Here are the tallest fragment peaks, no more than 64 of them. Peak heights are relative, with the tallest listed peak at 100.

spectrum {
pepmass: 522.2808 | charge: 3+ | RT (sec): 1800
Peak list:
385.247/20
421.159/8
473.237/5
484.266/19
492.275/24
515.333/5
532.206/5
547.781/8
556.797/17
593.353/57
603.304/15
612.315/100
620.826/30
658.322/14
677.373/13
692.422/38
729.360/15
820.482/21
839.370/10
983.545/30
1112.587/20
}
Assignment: NPIQEYQVAHIPR
Certainty: 99%
Not ruled out: -
Modified residues: none | Chemical formula: C70H109N21O20 | Precursor mass error: +3.1 ppm | Explained intensity: 78% | Backbone bonds with an ion: 8 of 12 | Neutral mass: 1563.821 Da
Identified fragments:
484.266 → y12(3+)
492.275 → y8(2+)
556.797 → y9(2+)
593.353 → y5
612.315 → y10-NH3(2+)
620.826 → y10(2+)
677.373 → y11(2+)
692.422 → y6
820.482 → y7
983.545 → y8
1112.587 → y9

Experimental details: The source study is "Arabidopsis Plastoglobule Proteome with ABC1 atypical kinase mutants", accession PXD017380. Sampled organism(s): Arabidopsis thaliana. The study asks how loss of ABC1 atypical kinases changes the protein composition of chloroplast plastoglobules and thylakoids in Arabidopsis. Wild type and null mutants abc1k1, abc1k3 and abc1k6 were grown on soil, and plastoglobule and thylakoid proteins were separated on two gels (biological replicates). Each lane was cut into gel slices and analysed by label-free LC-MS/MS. Protease for the digest: trypsin. Measurements were performed with Q Exactive as the instrument.